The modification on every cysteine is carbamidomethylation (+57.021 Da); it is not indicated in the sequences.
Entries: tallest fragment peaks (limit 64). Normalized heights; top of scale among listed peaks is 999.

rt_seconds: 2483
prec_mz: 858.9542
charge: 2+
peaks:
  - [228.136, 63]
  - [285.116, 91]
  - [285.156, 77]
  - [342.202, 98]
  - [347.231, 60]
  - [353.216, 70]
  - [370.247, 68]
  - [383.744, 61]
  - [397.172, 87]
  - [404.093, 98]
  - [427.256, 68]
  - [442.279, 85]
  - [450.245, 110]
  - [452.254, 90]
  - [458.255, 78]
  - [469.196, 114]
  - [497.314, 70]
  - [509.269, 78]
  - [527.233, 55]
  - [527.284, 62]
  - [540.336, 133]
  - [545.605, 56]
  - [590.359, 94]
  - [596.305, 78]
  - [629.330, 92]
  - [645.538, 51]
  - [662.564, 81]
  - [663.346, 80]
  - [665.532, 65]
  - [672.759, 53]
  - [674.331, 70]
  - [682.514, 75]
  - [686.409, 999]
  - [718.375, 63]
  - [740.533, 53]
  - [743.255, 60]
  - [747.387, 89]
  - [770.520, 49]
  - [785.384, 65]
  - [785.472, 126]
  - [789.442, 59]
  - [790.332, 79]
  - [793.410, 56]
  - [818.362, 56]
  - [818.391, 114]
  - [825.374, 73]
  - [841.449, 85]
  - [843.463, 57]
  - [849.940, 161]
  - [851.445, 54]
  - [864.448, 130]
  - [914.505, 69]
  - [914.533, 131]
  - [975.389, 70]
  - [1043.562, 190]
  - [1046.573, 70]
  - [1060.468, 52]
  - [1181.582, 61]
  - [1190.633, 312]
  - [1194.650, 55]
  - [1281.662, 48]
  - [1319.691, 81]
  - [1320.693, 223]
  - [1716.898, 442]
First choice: LNGIEFEEVPIELSK, 0.99
Modified residues: none; Elemental formula: C78H125N17O26; Precursor mass error: -2.5 ppm; Share of listed intensity explained: 38%; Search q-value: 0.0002; Neutral mass: 1715.894 Da
Interpreted peaks: 228.136 is b2, 285.156 is b3, 347.231 is y3, 458.255 is y4-18, 509.269 is b5-18, 527.284 is b5, 686.409 is y6, 785.384 is b7-18, 785.472 is y7, 793.410 is y14-18^2+, 849.940 is precursor-18^2+, 914.533 is y8, 1043.562 is y9, 1190.633 is y10, 1319.691 is y11

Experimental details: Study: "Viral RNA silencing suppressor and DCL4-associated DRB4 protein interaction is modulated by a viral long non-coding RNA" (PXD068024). Species of origin: Nicotiana benthamiana. Experimental condition: material: leaf; treatment: TurboID-EYFP-p14 (bait); extract: streptavidin enrichment of biotinylated proteins; dose: 200 µM biotin; time: 40 h post-infiltration plus 6 h biotin; method: timsTOF Pro 2, DDA. The digesting enzyme was trypsin.